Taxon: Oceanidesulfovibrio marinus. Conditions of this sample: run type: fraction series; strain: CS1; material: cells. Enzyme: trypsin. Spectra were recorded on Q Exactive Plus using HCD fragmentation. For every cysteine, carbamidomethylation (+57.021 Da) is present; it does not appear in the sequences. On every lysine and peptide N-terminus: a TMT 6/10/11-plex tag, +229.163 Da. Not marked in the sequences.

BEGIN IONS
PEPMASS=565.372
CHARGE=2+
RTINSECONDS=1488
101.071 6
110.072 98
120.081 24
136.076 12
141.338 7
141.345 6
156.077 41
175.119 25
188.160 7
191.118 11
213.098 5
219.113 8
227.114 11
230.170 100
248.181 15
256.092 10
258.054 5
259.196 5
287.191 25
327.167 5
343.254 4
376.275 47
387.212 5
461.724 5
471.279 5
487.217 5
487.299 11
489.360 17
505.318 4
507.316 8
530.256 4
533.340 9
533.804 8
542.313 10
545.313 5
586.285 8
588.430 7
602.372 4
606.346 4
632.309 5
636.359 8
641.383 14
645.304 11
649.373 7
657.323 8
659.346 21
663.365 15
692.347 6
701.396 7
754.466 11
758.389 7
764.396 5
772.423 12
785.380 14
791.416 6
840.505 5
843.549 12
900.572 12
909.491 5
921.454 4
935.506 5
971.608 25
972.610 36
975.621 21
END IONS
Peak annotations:
230.17,cleaved tag
376.28,y1
287.19,b1
489.36,y2
641.38,b5
843.55,y6
754.47,b6
542.31,b4
588.43,y3
471.28,b3
259.20,a1
Putative IDs:
#1 GPSAVIK (98%)
Intensity explained: 29%
Order taken from the database: P2-S3